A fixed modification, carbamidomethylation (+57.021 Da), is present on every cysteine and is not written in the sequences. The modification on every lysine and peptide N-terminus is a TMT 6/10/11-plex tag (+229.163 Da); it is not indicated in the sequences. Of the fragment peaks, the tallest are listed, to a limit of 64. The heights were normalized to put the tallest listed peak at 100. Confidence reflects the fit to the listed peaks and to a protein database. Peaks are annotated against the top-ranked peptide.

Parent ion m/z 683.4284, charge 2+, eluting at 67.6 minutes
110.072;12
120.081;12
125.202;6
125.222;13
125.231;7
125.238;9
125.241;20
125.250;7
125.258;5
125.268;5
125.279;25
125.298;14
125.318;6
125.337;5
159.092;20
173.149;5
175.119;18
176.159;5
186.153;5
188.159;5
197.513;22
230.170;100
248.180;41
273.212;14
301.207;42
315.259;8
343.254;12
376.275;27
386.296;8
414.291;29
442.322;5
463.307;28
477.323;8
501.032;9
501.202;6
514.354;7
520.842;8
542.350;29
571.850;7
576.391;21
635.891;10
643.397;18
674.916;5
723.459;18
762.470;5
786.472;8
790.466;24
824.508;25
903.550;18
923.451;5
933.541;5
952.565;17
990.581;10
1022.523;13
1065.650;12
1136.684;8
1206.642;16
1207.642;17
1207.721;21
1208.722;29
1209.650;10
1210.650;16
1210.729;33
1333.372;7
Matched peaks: 376.275 [y1]; 463.307 [y2]; 576.391 [y3]; 723.459 [y4]; 824.508 [y5]; 952.565 [y6]; 1065.650 [y7]; 301.207 [b1]; 414.291 [b2]; 542.350 [b3]; 643.397 [b4]; 790.466 [b5]; 903.550 [b6]; 990.581 [b7]; 273.212 [a1]; 386.296 [a2]; 514.354 [a3]; 762.470 [a5]; 674.916 [prec-NH3++]; 120.081 [F immonium]; 230.170 [cleaved tag]
Candidate peptides:
#1 ALQTFLSK (0.99)
Mods: only the fixed ones
Molecular formula: C58[13C]8H110N12[15N]2O16
Calculated mass: 1364.8433 Da
Error: -0.8 ppm
Share of listed intensity explained: 48%
Bond coverage: 7 of 7
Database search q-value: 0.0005
Organism: Gadus morhua
Measured neutral mass: 1364.842 Da
Order not shown by the fragments: none

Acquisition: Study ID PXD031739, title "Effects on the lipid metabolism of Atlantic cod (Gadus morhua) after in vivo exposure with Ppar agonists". The sample is from Gadus morhua. The sample: material: liver. Protease for the digest: trypsin. Instrument used: Q Exactive. Fragmentation used: HCD.